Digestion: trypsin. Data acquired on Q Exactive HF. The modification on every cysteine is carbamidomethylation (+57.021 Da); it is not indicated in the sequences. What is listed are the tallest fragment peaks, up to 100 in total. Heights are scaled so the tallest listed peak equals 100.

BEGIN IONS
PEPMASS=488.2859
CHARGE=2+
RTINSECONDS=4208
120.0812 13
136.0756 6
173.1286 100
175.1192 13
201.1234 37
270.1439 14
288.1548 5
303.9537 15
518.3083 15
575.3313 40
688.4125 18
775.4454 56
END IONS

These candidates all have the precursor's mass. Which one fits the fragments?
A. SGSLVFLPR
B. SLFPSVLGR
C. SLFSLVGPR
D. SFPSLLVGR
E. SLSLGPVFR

Answer: E
Matched b and y fragment ions: 1 for A, 3 for B, 3 for C, 1 for D and 7 for E.

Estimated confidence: secure, 99%
Peak identities:
mz,ion
120.0812,imm(F)
173.1286,a2
175.1192,y1
201.1234,b2
270.1439,b3-H2O
288.1548,b3
518.3083,y4
575.3313,y5
688.4125,y6
775.4454,y7